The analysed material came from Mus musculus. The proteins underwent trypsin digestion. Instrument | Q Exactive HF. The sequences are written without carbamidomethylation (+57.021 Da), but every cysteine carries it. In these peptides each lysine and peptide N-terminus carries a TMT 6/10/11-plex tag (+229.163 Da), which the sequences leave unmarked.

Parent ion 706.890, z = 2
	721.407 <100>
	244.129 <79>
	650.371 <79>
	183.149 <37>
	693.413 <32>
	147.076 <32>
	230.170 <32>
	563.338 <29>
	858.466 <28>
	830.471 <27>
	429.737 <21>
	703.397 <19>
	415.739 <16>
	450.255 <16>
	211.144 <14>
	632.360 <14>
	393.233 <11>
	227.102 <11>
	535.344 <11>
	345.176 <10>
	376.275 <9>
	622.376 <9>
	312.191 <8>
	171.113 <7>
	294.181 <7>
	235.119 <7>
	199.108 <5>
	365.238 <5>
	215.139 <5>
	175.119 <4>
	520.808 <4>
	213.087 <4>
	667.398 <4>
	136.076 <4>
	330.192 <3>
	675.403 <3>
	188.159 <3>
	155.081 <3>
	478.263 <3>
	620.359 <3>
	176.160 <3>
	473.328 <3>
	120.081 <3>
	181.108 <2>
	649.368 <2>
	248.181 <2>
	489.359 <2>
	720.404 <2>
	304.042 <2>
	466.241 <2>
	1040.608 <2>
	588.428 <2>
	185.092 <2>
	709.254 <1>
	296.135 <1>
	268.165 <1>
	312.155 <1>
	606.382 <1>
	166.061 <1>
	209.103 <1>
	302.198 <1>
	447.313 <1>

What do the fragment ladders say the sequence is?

The precursor sits at m/z 706.890 with charge 2+, so the neutral mass is 1411.765 Da.

y ions, from the C-terminus, starting at water plus a proton (19.018):
y1 147.076: +128.058 = Q
y2 244.129: +97.053 = P
y3 345.176: +101.047 = T
MH+ exceeds the last y ion by 1067.60, corresponding to residues left unassigned

b ions read from the N-terminal end; the starting point is a proton (1.007):
b1 393.233: +392.226 = Y with the terminal +229.16
b2 450.255: +57.022 = G
b3 563.338: +113.083 = L/I
b4 650.371: +87.033 = S
b5 721.407: +71.036 = A
b6 858.466: +137.059 = H

From b 858.466, y 345.176 and the neutral mass: 210.14 = a gap consistent with L/I + P

Putting the steps together: YGLSAH<gap 210.14>TPQ. This is not a full sequence. Each L may be isoleucine.

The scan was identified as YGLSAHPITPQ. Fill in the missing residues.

210.14: PI, 210.137 by calculation
Its calculated mass is 1411.766 Da, and the precursor gives 1411.765.

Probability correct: 0.99
Fragment annotation:
136.076: imm Y
147.076: y1
171.113: internal GL
181.108: internal AH-CO
183.149: internal PI-CO
199.108: internal TP
209.103: internal AH
211.144: internal PI
215.139: internal IT
227.102: y2-NH3
230.170: whole tag
235.119: internal HP
244.129: y2
294.181: internal PIT-H2O
296.135: internal SAH
312.191: internal PIT
345.176: y3
365.238: a1
393.233: b1
429.737: b6++
450.255: b2
478.263: b7++
535.344: a3
563.338: b3
622.376: a4
632.360: b4-H2O
650.371: b4
693.413: a5
703.397: b5-H2O
721.407: b5
830.471: a6
858.466: b6